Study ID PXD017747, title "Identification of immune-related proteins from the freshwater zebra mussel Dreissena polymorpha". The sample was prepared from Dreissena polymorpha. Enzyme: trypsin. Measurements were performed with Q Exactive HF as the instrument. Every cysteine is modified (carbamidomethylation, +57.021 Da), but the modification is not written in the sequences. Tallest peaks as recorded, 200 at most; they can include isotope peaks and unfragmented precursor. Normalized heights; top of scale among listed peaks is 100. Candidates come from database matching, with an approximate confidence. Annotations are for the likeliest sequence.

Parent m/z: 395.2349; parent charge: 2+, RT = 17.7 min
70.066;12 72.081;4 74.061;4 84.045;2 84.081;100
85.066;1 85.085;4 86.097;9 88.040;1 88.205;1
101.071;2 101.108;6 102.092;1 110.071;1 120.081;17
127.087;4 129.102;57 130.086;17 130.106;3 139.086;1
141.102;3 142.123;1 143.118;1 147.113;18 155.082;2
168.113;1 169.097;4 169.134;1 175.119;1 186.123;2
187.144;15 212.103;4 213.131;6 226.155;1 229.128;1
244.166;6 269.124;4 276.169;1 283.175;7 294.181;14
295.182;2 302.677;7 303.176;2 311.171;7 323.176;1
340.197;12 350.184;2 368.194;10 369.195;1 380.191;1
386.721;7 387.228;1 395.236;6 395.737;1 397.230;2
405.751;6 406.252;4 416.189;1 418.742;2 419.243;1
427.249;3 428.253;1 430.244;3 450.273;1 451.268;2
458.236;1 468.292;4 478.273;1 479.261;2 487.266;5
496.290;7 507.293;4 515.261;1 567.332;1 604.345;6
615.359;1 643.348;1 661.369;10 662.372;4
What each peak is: 147.113 (y1+ +K) | 294.181 (y2+ +F) | 450.273 (y4+ +GV) | 507.293 (y5+ +G) | 604.345 (y6+ +P) | 302.677 (y6++) | 661.369 (y7+ +G) | 186.123 (b2+ +KG) | 283.175 (b3+ +P) | 340.197 (b4+ +G) | 496.290 (b6+ +GV) | 643.348 (b7+ +F) | 129.102 (y1-H2O+) | 130.086 (y1-NH3+) | 276.169 (y2-H2O+) | 168.113 (b2-H2O+) | 169.097 (b2-NH3+) | 323.176 (b4-NH3+) | 380.191 (b5-NH3+) | 478.273 (b6-H2O+) | 479.261 (b6-NH3+) | 101.108 (a1+) | 468.292 (a6+) | 615.359 (a7+) | 386.721 (precursor-NH3++) | 395.236 (precursor++) | 212.103 (GPG internal) | 269.124 (GPGG internal) | 311.171 (PGGV internal) | 70.066 (imm. P) | 72.081 (imm. V) | 84.081 (imm. K-NH3) | 120.081 (imm. F) | 85.085 (imm. K-NH3 13C) | 130.106 (y1-H2O+ 13C) | 295.182 (y2+ 13C) | 303.176 (y6++ 13C) | 395.737 (precursor++ 13C) | 662.372 (y7+ 13C)
ID: KGPGGVFK, probability 99%
Mods: none | Molecular formula: C37H60N10O9 | Bond coverage: 6 of 7 | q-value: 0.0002 | Protein match: Large ribosomal subunit protein uL2 (DPMN_139097, A0A9D4G8E8) | Measured neutral mass: 788.455 Da | Order taken from the database: G5-V6